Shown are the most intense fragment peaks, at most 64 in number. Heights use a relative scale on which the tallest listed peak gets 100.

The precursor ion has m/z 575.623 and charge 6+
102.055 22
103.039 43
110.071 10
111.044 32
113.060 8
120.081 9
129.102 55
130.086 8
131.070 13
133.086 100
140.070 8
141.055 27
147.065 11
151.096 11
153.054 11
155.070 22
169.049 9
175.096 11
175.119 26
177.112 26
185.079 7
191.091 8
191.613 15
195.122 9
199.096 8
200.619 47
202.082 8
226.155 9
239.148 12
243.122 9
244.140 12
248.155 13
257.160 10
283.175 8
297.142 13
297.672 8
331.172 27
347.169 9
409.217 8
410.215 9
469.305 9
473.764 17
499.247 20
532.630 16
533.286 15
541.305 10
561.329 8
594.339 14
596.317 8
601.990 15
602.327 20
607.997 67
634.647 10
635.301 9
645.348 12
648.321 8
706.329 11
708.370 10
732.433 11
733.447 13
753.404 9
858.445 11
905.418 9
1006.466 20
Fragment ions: 102.055 -> Imm-E, 110.071 -> Imm-H, 175.119 -> y(1), 244.140 -> b(2), 331.172 -> b(3), 410.215 -> b(4)-H2O, 532.630 -> y(13)+++, 533.286 -> y(4), 541.305 -> b(5), 607.997 -> y(15)+++, 648.321 -> y(5), 858.445 -> y(7)
Putative peptide: SRSPITTNHRPS[Phospho]PDPEQRPLRSPLDNMIR as its M+1 isotope (40%); else SRSPIT[Phospho]TNHRPSPDPEQRPLRSPLDNMIR as its M+1 isotope (15%); else SRSPITTN[Deamidated]HRPS[Phospho]PDPEQRPLRSPLDNMIR (10%); else SRSPITTNHRPSPDPEQRPLRS[Phospho]PLDNMIR as its M+1 isotope (10%)
Measured neutral mass: 3447.694 Da (M+1 peak)

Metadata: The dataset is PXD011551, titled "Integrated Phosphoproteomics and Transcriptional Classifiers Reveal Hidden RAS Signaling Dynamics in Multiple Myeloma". The material is from Homo sapiens. The sample: health: multiple myeloma; strain: AMO-1; extract: phosphopeptide enrichment (Fe3+-IMAC). Protein cleavage by trypsin. Which instrument and fragmentation? Q Exactive Plus and HCD.